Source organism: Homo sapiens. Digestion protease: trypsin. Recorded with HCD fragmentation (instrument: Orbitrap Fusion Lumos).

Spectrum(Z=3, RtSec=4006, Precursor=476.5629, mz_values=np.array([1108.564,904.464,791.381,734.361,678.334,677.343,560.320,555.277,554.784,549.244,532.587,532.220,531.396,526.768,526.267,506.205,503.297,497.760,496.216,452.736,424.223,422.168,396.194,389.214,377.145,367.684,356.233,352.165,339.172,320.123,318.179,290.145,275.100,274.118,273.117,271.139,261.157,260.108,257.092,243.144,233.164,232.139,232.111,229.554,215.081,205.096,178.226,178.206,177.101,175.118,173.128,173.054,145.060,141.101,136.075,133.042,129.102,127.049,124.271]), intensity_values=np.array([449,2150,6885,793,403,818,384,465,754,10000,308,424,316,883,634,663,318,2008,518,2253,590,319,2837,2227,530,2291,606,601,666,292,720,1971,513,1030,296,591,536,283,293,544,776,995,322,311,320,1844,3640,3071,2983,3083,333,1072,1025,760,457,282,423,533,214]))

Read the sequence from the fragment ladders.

From precursor m/z 476.5629 and charge 3+, the neutral mass comes to 1426.667 Da.

Reading from the C-terminal end, the y series starts at water plus a proton (19.018):
y1 175.118: +156.100 = R
y2 290.145: +115.027 = D
y3 389.214: +99.069 = V
y4 549.244: +160.030 = C(+57.02)
y? 791.381: +242.137 = possibly E + L/I, or K + N (order not shown)
y? 904.464: +113.083 = L/I
y? 1108.564: +204.100 = possibly F + G (order not shown)
Whole peptide (MH+) minus the last y ion: 319.11 = a stretch of undetermined residues

b series, N-terminal residue first, counted from a proton (1.007):
b2 173.054: +172.047 = possibly D + G (order not shown)
b3 320.123: +147.069 = F
b4 377.145: +57.022 = G

b 377.145 plus y 904.464 differs from the neutral mass plus two protons by 147.07 = F

That gives [172.047 Da]FGFL[242.137 Da]C[+57.0215]VDR; these steps do not settle the rest. Leu and Ile weigh the same, so both are written L.

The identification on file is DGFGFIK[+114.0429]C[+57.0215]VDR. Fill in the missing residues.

Gap 172.047 -> DG (172.048)
Gap 242.137 -> K[+114.0429] (242.138)
Whole peptide: calculated 1426.666 Da, measured 1426.667.

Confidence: 99%
Fragment assignments: immonium C(cam) at 133.042; a2 at 145.060; b2 at 173.054; y1 at 175.118; GF-CO internal at 177.101; GF internal at 205.096; C[+57.0215]V-CO internal at 232.111; FI-CO internal at 233.164; C[+57.0215]V internal at 260.108; FI internal at 261.157; y2-NH3 at 273.117; y2 at 290.145; GFI internal at 318.179; b3 at 320.123; FGF internal at 352.165; b4 at 377.145; y3 at 389.214; y5(2+) at 396.194; y6(2+) at 452.736; FIK[+114.0429] internal at 503.297; b5-H2O at 506.205; y7(2+) at 526.267; y4-NH3 at 532.220; y4 at 549.244; y8(2+) at 554.784; GFIK[+114.0429] internal at 560.320; y5 at 791.381; y6 at 904.464; y8 at 1108.564